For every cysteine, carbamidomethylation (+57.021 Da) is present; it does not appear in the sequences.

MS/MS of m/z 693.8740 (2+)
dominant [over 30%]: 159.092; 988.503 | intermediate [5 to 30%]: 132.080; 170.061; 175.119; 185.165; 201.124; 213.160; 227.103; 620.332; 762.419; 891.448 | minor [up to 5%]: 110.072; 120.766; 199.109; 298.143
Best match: IVWPEAAGSSTLR (99%)
Mods: none
Calculated monoisotopic mass: 1385.7303 Da
Share of listed intensity explained: 84%
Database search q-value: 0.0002
Precursor neutral mass: 1385.733 Da
Residues the ladder does not order: I1-V2, G8-L12
Fragment matches:
159.092	Imm-W
175.119	y1
185.165	a2
199.109	int. PE-CO
213.160	b2
227.103	int. PE
620.332	y6
762.419	y8
891.448	y9
988.503	y10

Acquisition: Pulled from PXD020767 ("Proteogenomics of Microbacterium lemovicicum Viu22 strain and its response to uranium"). Sample source (organism): Microbacterium sp. LEw-1055. Conditions of this sample: strain: Viu22. Enzyme used for proteolysis: trypsin. What were the spectra measured on? Q Exactive HF.